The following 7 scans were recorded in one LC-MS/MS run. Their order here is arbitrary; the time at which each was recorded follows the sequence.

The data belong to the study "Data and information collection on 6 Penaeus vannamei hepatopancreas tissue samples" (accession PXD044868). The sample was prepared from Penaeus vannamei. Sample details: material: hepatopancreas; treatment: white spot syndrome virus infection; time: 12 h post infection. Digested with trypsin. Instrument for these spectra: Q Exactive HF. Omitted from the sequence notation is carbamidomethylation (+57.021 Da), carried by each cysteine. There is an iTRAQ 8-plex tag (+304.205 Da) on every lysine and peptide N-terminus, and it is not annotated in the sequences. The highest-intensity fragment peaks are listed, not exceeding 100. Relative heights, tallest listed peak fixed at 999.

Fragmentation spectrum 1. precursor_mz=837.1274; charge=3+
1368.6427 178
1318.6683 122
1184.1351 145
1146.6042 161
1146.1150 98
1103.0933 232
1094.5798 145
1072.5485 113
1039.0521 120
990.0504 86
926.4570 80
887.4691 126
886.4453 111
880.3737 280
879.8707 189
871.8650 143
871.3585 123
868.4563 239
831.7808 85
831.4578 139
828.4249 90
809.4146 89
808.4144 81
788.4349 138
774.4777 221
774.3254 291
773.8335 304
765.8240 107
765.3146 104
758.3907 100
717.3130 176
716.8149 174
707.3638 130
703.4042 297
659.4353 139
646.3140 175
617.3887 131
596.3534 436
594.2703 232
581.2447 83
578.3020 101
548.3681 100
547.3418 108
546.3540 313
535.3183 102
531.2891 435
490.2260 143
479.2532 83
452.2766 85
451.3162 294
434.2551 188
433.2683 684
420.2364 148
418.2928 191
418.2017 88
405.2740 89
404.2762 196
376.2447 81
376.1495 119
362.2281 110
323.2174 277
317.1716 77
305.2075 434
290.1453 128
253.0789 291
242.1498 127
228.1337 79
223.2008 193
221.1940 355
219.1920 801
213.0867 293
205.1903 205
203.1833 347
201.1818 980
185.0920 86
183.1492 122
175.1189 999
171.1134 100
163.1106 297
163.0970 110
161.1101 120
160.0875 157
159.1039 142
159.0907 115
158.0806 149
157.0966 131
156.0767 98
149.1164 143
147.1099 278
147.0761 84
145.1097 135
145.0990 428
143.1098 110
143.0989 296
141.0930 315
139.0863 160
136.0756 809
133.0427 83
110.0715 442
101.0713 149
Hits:
#1 QLLDSGADVDLKDIQDR [99%]
Peak labels:
* 175.1189 = y1
* 290.1453 = y2
* 418.2017 = y3
* 531.2891 = y4
* 646.3140 = y5
* 596.3534 = y7²⁺
* 703.4042 = y9²⁺
* 868.4563 = y13²⁺
* 1039.0521 = y16²⁺
* 433.2683 = b1
* 546.3540 = b2
* 659.4353 = b3
* 774.4777 = b4
* 1318.6683 = b10
* 990.0504 = b13²⁺
* 405.2740 = a1
* 831.4578 = precursor-NH3³⁺
* 101.0713 = Q immonium
Retention time: 41.6 min

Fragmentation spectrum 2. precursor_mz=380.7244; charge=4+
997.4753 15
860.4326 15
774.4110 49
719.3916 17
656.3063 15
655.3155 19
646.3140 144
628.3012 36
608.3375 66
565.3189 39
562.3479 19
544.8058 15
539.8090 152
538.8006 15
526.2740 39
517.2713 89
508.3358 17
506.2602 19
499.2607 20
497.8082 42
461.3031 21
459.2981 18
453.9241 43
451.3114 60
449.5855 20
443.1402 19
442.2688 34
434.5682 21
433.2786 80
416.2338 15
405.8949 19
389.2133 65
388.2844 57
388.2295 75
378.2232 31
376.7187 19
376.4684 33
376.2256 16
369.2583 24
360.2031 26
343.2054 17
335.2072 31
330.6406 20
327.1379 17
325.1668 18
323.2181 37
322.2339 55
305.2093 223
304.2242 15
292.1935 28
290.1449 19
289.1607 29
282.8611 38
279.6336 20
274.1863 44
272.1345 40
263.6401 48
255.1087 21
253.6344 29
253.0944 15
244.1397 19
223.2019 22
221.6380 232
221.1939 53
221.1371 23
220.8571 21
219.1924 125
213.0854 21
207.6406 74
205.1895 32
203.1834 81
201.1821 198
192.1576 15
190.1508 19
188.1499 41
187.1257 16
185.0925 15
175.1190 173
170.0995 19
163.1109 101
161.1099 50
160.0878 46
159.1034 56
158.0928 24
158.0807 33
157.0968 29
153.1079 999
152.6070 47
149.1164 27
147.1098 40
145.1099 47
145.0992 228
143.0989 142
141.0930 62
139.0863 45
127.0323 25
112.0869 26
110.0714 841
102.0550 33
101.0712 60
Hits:
#1 QKEHVDR [99%]
Peak labels:
* 175.1190 = y1
* 290.1449 = y2
* 389.2133 = y3
* 526.2740 = y4
* 263.6401 = y4²⁺
* 655.3155 = y5
* 497.8082 = b3²⁺
* 158.0928 = y1-NH3
* 272.1345 = y2-H2O
* 376.2256 = precursor-H2O⁴⁺
* 376.4684 = precursor-NH3⁴⁺
* 101.0712 = Q immonium
* 102.0550 = E immonium
* 110.0714 = H immonium
* 112.0869 = R-NH3 immonium
* 376.7187 = precursor-NH3⁴⁺ isotope
Retention time: 12.9 min

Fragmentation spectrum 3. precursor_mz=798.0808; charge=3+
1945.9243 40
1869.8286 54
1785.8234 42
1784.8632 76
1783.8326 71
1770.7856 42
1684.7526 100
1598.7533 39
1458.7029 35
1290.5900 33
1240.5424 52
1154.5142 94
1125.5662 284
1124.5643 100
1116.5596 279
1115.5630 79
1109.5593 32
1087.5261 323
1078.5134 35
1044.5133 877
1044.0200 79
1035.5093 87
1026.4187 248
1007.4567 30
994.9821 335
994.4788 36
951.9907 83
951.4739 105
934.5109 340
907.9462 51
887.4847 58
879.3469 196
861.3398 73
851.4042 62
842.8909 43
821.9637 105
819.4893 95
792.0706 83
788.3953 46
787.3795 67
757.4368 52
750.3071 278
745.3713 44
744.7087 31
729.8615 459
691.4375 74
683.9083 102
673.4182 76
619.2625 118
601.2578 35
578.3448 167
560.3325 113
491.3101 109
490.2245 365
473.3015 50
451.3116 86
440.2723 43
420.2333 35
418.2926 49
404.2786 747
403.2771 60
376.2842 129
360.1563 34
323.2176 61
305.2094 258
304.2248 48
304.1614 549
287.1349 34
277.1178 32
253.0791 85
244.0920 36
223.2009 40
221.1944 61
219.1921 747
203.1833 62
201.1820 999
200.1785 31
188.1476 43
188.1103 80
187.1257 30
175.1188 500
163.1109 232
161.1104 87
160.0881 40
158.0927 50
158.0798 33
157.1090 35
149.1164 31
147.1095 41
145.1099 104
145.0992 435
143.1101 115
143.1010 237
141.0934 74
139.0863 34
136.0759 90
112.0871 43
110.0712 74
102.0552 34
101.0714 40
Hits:
#1 VSSIQDKFEMEGEER [99%]
Peak labels:
* 175.1188 = y1
* 304.1614 = y2
* 490.2245 = y4
* 619.2625 = y5
* 750.3071 = y6
* 879.3469 = y7
* 1026.4187 = y8
* 1458.7029 = y9
* 729.8615 = y9²⁺
* 787.3795 = y10²⁺
* 851.4042 = y11²⁺
* 907.9462 = y12²⁺
* 951.4739 = y13²⁺
* 994.9821 = y14²⁺
* 404.2786 = b1
* 491.3101 = b2
* 578.3448 = b3
* 819.4893 = b5
* 934.5109 = b6
* 683.9083 = b7²⁺
* 757.4368 = b8²⁺
* 821.9637 = b9²⁺
* 887.4847 = b10²⁺
* 1109.5593 = b14²⁺
* 157.1090 = y1-H2O
* 158.0927 = y1-NH3
* 287.1349 = y2-NH3
* 601.2578 = y5-H2O
* 861.3398 = y7-H2O
* 842.8909 = y11-NH3²⁺
* 473.3015 = b2-H2O
* 560.3325 = b3-H2O
* 673.4182 = b4-H2O
* 376.2842 = a1
* 792.0706 = precursor-H2O³⁺
* 244.0920 = internal QD
* 277.1178 = internal FE
* 101.0714 = Q immonium
* 102.0552 = E immonium
* 112.0871 = R-NH3 immonium
* 305.2094 = tag ion
Retention time: 40.9 min

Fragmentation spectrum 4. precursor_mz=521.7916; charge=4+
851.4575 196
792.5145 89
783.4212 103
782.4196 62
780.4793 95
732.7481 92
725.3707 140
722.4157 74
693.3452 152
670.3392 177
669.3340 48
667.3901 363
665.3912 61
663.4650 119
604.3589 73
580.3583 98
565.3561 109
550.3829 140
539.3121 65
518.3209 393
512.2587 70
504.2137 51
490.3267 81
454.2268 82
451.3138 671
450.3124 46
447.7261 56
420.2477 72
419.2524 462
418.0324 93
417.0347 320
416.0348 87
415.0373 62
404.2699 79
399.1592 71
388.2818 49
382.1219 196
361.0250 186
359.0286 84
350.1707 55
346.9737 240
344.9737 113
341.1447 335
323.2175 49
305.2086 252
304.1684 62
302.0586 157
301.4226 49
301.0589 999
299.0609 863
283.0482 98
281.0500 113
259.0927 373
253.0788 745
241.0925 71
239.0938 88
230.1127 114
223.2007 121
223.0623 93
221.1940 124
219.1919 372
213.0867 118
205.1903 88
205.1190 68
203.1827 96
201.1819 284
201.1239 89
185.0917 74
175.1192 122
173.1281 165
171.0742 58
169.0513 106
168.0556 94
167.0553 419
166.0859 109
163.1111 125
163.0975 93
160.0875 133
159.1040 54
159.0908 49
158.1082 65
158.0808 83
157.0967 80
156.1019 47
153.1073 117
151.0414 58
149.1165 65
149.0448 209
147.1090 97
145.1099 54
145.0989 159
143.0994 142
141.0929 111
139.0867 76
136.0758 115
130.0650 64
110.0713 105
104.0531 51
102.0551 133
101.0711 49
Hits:
#1 NVFGEPDQLISEK [99%]
Peak labels:
* 451.3138 = y1
* 580.3583 = y2
* 667.3901 = y3
* 780.4793 = y4
* 419.2524 = b1
* 518.3209 = b2
* 665.3912 = b3
* 722.4157 = b4
* 851.4575 = b5
* 490.3267 = a2
* 101.0711 = Q immonium
* 102.0551 = E immonium
* 305.2086 = tag ion
Retention time: 44.5 min

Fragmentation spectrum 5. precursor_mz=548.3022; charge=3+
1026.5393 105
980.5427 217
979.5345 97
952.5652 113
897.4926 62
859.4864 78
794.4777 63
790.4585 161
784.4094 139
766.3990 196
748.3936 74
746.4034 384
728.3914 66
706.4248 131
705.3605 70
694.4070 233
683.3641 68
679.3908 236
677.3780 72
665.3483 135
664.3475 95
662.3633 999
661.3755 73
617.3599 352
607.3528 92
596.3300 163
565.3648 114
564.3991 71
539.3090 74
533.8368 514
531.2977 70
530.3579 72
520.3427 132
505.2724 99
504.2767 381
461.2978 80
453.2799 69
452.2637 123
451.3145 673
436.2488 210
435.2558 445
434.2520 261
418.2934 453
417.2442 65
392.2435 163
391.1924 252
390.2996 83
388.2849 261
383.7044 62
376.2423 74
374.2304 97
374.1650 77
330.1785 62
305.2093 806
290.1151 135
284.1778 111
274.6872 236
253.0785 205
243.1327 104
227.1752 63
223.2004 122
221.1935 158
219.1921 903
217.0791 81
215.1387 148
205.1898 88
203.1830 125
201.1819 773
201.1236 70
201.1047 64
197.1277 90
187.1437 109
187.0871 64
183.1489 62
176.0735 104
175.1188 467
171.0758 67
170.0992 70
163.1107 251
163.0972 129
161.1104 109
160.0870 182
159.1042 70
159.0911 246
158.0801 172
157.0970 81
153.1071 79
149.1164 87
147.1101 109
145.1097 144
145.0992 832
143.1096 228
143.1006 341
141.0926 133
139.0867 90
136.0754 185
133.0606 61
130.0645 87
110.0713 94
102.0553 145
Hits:
#1 SFGSTLEIITDR [99%]
Peak labels:
* 175.1188 = y1
* 391.1924 = y3
* 504.2767 = y4
* 617.3599 = y5
* 746.4034 = y6
* 859.4864 = y7
* 392.2435 = b1
* 539.3090 = b2
* 596.3300 = b3
* 683.3641 = b4
* 784.4094 = b5
* 897.4926 = b6
* 1026.5393 = b7
* 374.1650 = y3-NH3
* 728.3914 = y6-H2O
* 665.3483 = b4-H2O
* 766.3990 = b5-H2O
* 102.0553 = E immonium
* 305.2093 = tag ion
Retention time: 50.0 min

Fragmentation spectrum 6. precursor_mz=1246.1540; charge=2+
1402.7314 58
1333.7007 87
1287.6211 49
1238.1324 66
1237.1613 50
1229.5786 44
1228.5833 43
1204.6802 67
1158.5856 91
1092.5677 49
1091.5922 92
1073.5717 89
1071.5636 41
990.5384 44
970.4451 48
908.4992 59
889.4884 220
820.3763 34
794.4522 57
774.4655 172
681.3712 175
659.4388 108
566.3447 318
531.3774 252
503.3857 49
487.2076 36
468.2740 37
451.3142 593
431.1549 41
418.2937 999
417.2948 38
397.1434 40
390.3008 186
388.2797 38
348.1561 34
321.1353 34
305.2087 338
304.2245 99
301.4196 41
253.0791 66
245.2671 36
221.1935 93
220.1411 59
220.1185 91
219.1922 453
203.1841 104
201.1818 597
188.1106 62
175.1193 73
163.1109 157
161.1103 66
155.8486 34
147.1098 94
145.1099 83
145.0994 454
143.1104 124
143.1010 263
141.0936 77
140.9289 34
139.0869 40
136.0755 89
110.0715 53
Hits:
#1 ILQDDTTLESYNIDDK [99%]
Peak labels:
* 451.3142 = y1
* 566.3447 = y2
* 681.3712 = y3
* 794.4522 = y4
* 908.4992 = y5
* 1071.5636 = y6
* 1158.5856 = y7
* 1287.6211 = y8
* 418.2937 = b1
* 531.3774 = b2
* 659.4388 = b3
* 774.4655 = b4
* 889.4884 = b5
* 990.5384 = b6
* 1091.5922 = b7
* 1204.6802 = b8
* 1333.7007 = b9
* 1073.5717 = b7-H2O
* 1402.7314 = b10-H2O
* 390.3008 = a1
* 503.3857 = a2
* 1237.1613 = precursor-H2O²⁺
* 136.0755 = Y immonium
Retention time: 46.2 min

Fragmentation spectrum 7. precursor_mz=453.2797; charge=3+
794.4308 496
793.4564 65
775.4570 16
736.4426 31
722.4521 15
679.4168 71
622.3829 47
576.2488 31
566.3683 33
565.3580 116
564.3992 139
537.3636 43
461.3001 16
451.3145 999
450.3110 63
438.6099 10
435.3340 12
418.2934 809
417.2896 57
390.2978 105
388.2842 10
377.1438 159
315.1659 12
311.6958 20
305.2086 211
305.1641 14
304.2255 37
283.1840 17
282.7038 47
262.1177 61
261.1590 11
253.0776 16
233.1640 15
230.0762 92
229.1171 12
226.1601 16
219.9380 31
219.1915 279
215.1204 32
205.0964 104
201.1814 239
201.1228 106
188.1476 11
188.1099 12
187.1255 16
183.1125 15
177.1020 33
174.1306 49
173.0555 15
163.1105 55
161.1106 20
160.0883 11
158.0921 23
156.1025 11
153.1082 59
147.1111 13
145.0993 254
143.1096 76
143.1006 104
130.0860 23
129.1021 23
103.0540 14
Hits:
#1 IFGGDIK [95%]
Peak labels:
* 451.3145 = y1
* 226.1601 = y1²⁺
* 564.3992 = y2
* 282.7038 = y2²⁺
* 736.4426 = y4
* 793.4564 = y5
* 418.2934 = b1
* 565.3580 = b2
* 622.3829 = b3
* 679.4168 = b4
* 794.4308 = b5
* 775.4570 = y5-H2O
* 390.2978 = a1
* 537.3636 = a2
* 173.0555 = internal GD
* 177.1020 = internal FG-CO
* 201.1228 = internal DI-CO
* 205.0964 = internal FG
* 229.1171 = internal DI
* 230.0762 = internal GGD
* 262.1177 = internal FGG
* 377.1438 = internal FGGD
* 305.2086 = tag ion
Retention time: 41.2 min